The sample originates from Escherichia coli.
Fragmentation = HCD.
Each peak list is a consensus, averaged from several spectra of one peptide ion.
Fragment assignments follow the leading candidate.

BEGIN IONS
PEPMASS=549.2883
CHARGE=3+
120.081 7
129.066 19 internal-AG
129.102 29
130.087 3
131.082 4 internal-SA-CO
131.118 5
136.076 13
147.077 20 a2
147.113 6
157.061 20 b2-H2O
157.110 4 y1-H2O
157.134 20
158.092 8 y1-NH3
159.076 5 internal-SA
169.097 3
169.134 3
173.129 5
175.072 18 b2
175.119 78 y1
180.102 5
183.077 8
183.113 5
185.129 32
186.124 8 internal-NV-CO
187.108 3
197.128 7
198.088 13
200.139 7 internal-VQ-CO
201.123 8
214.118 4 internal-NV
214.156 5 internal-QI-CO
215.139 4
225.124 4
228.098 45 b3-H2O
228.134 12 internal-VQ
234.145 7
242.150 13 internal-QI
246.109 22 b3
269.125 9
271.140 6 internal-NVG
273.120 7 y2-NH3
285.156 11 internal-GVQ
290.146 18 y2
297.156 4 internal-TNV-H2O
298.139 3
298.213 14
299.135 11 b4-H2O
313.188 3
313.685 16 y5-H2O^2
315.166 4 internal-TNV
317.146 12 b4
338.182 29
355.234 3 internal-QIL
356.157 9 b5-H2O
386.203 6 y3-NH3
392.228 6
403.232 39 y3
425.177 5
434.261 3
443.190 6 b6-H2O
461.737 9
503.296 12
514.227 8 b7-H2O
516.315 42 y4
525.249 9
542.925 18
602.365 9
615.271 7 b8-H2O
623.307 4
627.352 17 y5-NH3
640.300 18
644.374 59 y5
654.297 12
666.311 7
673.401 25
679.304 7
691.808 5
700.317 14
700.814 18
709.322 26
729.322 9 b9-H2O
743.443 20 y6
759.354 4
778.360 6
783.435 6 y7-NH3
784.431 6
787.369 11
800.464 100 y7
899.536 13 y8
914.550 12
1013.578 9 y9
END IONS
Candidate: SSAAGSATNVGVQILDR
Match confidence: 99%
Calculated monoisotopic mass: 1644.8431 Da; Explained intensity: 60%; Bonds covered: 12 of 16; Protein match: Type-1 fimbrial protein, A chain (fimA, P04128); Location: 113-129; Order not shown by the fragments: G5-T8